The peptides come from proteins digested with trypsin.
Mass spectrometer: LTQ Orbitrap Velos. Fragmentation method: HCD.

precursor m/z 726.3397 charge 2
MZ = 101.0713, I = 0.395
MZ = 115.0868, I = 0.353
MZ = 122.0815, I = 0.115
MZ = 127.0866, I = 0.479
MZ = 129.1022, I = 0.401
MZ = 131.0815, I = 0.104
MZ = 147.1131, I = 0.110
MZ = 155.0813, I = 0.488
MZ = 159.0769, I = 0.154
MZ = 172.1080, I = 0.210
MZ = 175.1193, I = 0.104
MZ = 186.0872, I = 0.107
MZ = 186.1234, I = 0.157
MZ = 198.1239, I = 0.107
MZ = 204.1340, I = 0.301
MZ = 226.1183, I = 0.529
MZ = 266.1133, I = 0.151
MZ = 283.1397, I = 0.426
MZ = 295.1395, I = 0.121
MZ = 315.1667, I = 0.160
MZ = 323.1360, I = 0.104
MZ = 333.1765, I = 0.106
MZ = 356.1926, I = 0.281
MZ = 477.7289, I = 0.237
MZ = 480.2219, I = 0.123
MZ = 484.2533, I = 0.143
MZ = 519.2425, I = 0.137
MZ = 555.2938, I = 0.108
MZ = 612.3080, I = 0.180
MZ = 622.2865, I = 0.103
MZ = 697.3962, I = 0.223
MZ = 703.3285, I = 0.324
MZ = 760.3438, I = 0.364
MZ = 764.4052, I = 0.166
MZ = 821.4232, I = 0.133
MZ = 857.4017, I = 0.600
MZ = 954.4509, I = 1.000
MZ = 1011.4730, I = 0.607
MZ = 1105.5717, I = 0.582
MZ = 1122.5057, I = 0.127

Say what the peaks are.
147.1131: y1 +K | 204.1340: y2 +G | 333.1765: y3 +E | 519.2425: y5 +GE | 703.3285: y7 +PS | 760.3438: y8 +G | 857.4017: y9 +P | 954.4509: y10 +P | 477.7289: y10++ | 1011.4730: y11 +G | 159.0769: b2 +SA | 129.1022: y1-H2O | 186.1234: y2-H2O | 315.1667: y3-H2O | 1122.5057: y12-NH3 | 295.1395: b4-H2O | 480.2219: b6-H2O | 131.0815: a2 | 127.0866: int(GP-CO) | 155.0813: int(GP) | 186.0872: int(QG) | 198.1239: int(PQ-CO) | 226.1183: int(PQ) | 283.1397: int(GPQ) | 101.0713: immonium Q

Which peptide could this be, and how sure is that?
SAGPQGPPGPSGEEGK
Confidence in the match: 0.99

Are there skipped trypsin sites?
Missed sites: 0.

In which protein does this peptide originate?
Collagen alpha-2(I) chain (COL1A2, P08123), residues 365 to 380.